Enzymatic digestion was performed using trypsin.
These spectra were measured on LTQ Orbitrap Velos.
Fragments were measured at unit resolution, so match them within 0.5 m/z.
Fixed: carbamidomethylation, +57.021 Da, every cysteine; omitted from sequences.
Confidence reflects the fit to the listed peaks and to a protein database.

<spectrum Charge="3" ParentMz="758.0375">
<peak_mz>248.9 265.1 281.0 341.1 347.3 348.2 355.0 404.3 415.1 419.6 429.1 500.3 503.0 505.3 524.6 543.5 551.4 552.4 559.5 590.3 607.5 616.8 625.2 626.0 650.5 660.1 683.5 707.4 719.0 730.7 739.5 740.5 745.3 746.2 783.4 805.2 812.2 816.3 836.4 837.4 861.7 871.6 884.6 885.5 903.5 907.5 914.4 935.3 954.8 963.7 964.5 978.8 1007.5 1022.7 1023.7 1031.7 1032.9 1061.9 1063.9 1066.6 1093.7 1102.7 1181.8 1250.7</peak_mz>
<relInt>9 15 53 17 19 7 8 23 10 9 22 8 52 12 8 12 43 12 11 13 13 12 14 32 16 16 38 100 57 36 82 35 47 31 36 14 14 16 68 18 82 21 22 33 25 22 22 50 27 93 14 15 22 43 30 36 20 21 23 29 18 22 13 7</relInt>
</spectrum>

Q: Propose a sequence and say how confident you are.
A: DQTSKDDLYLADAEGVFGSIK
How sure: 0.99

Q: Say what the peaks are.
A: 281.0 is b5^2; 347.3 is y3; 404.3 is y4; 551.4 is y5; 552.4 is y5+i; 590.3 is b10^2; 626.0 is b11^2; 650.5 is y6; 683.5 is b12^2; 707.4 is y7; 719.0 is b13^2; 783.4 is b14^2; 812.2 is b15^2; 836.4 is y8; 837.4 is y8+i; 861.7 is b16^2; 903.5 is b8; 907.5 is y9; 935.3 is b17^2; 963.7 is b18^2; 1022.7 is y10; 1023.7 is y10+i; 1063.9 is b20^2; 1066.6 is b9; 1093.7 is y11; 1250.7 is b11

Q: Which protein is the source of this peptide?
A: Dolichyl-diphosphooligosaccharide--protein glycosyltransferase subunit 2 (POPTR_002G036600, B9GRP4, Populus trichocarpa), residues 146 to 166; it is shared, with other genes numbering 1.

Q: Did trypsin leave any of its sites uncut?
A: 1 altogether: after K5.